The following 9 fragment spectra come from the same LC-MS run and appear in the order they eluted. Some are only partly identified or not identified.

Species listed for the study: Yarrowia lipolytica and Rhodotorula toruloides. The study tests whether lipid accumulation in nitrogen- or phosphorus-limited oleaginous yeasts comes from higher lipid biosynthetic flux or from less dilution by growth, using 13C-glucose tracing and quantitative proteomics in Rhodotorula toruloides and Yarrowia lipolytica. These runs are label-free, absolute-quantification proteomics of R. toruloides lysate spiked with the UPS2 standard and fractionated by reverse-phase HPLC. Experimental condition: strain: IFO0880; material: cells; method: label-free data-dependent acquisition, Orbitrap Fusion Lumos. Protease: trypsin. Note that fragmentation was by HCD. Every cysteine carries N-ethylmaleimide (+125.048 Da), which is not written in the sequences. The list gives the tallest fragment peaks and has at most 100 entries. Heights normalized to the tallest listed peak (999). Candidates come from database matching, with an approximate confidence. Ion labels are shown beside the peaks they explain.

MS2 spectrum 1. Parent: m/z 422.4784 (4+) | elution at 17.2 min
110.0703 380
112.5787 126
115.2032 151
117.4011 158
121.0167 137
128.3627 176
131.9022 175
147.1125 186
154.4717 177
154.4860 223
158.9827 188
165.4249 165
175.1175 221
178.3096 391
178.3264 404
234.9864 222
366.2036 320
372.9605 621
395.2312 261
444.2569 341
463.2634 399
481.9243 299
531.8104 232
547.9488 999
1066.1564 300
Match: unknown

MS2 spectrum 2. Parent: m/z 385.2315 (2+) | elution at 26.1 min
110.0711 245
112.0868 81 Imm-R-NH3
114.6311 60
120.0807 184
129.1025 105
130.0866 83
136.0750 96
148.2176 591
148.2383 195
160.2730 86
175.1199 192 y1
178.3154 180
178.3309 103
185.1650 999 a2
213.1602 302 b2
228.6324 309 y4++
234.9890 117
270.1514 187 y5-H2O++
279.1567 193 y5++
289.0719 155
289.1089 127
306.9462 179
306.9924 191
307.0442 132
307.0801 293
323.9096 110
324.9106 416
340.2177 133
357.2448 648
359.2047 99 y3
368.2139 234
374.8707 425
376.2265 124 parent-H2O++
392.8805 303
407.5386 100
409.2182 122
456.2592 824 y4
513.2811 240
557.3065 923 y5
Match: LVTPSPR, probability 35%

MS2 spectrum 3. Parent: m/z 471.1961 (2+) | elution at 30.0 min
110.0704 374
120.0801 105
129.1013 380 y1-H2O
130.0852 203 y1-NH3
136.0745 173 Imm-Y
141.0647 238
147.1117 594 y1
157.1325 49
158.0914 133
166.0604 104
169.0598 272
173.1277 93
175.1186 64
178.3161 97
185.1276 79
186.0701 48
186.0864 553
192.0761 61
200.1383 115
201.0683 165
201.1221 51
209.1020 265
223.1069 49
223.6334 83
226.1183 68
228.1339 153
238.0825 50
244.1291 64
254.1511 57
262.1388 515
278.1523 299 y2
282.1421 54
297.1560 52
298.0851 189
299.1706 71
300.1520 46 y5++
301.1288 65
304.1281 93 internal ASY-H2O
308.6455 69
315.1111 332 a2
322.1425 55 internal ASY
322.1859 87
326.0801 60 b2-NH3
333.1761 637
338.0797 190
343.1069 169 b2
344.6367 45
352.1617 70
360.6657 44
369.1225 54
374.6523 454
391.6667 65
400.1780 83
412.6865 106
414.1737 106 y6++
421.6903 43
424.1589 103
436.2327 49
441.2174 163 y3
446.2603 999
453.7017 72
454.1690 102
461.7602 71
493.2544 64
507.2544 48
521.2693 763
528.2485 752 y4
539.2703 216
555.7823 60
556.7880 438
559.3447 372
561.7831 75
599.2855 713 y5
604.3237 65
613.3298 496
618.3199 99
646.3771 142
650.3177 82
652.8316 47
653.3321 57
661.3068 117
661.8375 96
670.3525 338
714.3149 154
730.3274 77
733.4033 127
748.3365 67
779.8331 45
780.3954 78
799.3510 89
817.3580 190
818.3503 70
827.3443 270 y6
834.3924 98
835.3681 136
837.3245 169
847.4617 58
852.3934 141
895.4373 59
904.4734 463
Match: NCASYMK, probability 95%
Calculated monoisotopic mass: 940.3783 Da; Backbone bonds with an ion: 6 of 6; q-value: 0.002

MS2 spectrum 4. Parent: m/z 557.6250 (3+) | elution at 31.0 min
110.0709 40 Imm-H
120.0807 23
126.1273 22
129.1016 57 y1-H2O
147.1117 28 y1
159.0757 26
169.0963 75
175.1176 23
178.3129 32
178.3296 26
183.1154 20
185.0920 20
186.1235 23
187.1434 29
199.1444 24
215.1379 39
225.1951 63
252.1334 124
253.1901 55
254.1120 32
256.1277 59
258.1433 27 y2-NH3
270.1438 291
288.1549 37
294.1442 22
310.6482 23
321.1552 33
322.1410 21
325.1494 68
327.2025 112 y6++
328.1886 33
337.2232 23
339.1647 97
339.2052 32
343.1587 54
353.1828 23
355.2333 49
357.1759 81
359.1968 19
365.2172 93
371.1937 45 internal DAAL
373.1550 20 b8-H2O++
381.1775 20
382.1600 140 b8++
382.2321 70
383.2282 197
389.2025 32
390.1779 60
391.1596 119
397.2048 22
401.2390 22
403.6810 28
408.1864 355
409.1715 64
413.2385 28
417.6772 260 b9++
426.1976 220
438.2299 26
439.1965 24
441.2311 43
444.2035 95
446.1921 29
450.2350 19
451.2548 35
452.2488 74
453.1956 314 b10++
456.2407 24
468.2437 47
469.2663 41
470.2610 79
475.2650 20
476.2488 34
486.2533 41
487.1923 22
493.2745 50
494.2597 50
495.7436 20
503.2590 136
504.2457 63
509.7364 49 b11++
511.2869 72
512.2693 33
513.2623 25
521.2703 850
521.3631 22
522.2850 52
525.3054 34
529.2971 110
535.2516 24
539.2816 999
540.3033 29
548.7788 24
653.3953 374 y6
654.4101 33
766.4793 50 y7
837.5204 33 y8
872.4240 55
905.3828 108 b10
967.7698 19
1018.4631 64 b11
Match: SGTHGAHDAALPPALQK, probability 70%

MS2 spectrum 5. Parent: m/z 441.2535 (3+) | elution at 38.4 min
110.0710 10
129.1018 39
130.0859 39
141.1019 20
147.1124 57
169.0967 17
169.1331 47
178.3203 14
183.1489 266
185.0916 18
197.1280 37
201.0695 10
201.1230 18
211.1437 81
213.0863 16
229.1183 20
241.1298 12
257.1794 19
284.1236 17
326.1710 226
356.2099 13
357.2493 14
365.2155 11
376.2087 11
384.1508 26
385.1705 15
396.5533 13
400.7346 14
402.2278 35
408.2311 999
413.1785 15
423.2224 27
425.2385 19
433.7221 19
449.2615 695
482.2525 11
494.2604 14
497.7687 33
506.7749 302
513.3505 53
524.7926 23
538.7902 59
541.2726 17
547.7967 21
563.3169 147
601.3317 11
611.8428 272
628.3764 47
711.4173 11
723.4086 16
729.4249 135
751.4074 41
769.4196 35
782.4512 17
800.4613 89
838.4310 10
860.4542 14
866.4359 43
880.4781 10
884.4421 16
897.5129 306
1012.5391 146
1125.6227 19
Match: unidentified

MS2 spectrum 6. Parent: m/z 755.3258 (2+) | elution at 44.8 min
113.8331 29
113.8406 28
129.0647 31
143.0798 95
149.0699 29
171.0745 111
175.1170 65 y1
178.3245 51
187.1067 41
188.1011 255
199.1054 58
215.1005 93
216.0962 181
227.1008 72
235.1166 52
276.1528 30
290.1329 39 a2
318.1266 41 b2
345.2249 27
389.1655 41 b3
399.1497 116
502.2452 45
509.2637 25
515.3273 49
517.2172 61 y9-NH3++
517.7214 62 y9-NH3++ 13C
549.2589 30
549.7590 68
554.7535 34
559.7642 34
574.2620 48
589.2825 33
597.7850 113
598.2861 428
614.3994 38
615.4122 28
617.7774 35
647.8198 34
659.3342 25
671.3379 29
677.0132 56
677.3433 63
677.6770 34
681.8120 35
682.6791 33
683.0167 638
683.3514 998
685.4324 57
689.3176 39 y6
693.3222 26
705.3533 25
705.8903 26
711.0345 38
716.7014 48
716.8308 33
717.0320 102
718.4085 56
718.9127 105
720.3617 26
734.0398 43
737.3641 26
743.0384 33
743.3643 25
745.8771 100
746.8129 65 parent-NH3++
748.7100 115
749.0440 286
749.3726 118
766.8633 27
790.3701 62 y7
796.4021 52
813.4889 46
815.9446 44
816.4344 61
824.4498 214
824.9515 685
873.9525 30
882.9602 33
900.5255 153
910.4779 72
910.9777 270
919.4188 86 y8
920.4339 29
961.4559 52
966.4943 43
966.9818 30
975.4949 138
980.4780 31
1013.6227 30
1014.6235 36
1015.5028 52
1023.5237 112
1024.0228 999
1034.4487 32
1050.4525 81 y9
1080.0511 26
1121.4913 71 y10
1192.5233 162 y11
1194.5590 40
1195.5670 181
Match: WMAAMETGEEQAR, probability 80%

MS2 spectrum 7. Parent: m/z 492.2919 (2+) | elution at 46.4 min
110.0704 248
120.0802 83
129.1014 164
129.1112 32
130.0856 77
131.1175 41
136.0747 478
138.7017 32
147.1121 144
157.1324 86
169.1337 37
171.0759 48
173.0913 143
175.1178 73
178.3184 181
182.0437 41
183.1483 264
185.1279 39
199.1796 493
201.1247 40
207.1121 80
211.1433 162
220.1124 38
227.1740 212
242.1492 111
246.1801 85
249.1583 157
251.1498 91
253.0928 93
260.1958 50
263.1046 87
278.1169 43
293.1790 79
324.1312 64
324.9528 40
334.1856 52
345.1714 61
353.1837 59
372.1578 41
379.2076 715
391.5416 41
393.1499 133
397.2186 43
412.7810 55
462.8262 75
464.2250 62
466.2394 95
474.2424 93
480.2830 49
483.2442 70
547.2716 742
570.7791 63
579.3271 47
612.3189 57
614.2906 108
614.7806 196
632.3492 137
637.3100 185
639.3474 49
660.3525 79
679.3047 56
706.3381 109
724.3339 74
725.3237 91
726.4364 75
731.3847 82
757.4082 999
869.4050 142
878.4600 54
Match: no reliable match

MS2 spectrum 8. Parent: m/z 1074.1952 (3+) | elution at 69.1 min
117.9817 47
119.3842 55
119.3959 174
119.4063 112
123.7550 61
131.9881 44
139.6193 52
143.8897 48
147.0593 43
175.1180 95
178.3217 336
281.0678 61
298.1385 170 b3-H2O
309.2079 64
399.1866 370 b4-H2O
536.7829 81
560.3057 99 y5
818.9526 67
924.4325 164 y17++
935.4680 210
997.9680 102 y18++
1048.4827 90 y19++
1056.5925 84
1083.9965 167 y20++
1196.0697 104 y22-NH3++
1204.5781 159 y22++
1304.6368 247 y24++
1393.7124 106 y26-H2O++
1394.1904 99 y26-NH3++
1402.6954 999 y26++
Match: (ac)-ATTTPVSIQLATFPHSHSQSPDDLSPTSQK, probability 90%
Calculated monoisotopic mass: 3219.5684 Da; Backbone bonds with an ion: 8 of 29; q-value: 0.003

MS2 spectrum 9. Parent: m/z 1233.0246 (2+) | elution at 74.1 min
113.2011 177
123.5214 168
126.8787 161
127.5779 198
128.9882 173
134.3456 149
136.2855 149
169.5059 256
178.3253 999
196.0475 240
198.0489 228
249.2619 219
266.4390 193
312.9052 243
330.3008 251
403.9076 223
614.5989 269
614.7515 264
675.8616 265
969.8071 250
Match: no confident match